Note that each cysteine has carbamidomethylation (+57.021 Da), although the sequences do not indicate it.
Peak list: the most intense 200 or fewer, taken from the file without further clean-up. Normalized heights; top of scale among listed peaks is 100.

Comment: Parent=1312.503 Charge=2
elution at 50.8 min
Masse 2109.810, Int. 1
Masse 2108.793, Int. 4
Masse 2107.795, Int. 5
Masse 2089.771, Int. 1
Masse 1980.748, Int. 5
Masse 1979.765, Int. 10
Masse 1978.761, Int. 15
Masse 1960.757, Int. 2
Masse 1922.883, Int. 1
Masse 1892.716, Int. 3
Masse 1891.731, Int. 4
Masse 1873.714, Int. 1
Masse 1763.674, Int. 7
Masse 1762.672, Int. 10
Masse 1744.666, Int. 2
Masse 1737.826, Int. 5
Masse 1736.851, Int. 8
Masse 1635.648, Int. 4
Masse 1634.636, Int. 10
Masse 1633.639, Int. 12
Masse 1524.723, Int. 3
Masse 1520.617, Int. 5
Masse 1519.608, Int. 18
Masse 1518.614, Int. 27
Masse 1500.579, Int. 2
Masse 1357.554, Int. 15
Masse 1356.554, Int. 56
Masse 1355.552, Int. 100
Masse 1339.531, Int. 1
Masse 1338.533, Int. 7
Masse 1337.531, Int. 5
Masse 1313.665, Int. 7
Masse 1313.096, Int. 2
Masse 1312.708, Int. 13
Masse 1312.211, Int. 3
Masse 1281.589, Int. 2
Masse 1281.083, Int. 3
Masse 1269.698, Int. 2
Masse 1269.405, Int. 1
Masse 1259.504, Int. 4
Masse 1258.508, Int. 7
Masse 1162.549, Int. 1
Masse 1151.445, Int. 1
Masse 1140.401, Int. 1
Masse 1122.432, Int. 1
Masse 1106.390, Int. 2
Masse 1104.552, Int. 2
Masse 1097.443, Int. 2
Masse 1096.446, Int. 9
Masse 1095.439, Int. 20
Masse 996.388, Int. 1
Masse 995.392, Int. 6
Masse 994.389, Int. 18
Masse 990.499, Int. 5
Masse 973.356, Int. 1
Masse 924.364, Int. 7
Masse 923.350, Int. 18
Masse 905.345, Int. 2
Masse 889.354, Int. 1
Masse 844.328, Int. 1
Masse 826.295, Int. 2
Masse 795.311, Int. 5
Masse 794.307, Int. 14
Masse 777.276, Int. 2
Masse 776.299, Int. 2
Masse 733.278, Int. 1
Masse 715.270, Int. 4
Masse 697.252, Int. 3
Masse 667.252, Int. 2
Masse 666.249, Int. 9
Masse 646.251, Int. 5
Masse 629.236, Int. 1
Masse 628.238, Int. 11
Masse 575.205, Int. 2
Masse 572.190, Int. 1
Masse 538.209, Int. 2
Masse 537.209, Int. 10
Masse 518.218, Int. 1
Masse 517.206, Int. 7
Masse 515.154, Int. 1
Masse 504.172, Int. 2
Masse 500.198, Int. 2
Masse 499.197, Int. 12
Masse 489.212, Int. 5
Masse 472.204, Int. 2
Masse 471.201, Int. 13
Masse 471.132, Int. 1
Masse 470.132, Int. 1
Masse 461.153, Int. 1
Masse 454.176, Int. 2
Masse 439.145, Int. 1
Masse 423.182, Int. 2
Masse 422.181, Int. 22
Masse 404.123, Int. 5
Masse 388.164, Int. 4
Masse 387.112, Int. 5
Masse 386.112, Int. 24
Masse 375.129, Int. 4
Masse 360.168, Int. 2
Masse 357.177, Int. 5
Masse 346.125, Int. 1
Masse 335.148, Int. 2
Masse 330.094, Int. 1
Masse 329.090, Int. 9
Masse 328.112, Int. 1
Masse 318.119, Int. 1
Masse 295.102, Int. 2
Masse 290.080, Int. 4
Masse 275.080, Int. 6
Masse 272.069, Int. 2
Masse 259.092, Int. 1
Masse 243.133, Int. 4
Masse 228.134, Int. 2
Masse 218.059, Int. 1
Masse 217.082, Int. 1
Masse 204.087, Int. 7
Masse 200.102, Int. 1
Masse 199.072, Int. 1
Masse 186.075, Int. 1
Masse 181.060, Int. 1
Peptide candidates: {"ECGGLESEEDYPYTAEQEDSCR": "99%"}
Formula: C105H154N28O47S2
Bond coverage: 18 of 21
Protein match: Cathepsin L (DPMN_046119, A0A9D4D7B4)
Residues: 208-229
Species: Dreissena polymorpha
Neutral mass: 2622.991 Da
Peak assignments: y2+ +CR (335.148), y3+ +S (422.181), y4+ +D (537.209), y5+ +E (666.249), y6+ +Q (794.307), y7+ +E (923.350), y8+ +A (994.389), y9+ +T (1095.439), y10+ +Y (1258.508), y11+ +P (1355.552), y12+ +Y (1518.614), y13+ +D (1633.639), y14+ +E (1762.672), y15+ +E (1891.731), y16+ +S (1978.761), y17+ +E (2107.795), b2+ +EC (290.080), b4+ +GG (404.123), b5+ +L (517.206), b6+ +E (646.251), b7+ +S (733.278), b10+ +EED (1106.390), y2-NH3+ (318.119), y6-H2O+ (776.299), y6-NH3+ (777.276), y7-H2O+ (905.345), y11-H2O+ (1337.531), y11-NH3+ (1338.533), y14-H2O+ (1744.666), y15-H2O+ (1873.714), y16-H2O+ (1960.757), y17-H2O+ (2089.771), b2-H2O+ (272.069), b3-H2O+ (329.090), b4-H2O+ (386.112), b5-H2O+ (499.197), b6-H2O+ (628.238), b7-H2O+ (715.270), b9-H2O+ (973.356), a5+ (489.212), int ES-H2O (199.072), int ES (217.082), int CG (218.059), int GGL (228.134), int LE (243.133), int EE (259.092), int CGG (275.080), int ESE-H2O (328.112), int ESE (346.125), int GGLE (357.177), int CGGL (388.164), int SEED (461.153), b3-H2O+ isotope (330.094), b4-H2O+ isotope (387.112), y3+ isotope (423.182), b5-H2O+ isotope (500.198), y4+ isotope (538.209), b6-H2O+ isotope (629.236), y5+ isotope (667.252), y6+ isotope (795.311), y8+ isotope (995.392), y8+ 2nd isotope (996.388), y9+ isotope (1096.446), y9+ 2nd isotope (1097.443), y10+ isotope (1259.504), y11-NH3+ isotope (1339.531), y11+ isotope (1356.554), y11+ 2nd isotope (1357.554), y12+ isotope (1519.608), y12+ 2nd isotope (1520.617), y13+ isotope (1634.636), y13+ 2nd isotope (1635.648), y14+ isotope (1763.674), y16+ isotope (1979.765), y17+ isotope (2108.793), y17+ 2nd isotope (2109.810)

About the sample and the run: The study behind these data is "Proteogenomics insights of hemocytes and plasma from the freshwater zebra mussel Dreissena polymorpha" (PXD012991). Material from Dreissena polymorpha was analysed. Digestion: trypsin. Which instrument? Q Exactive.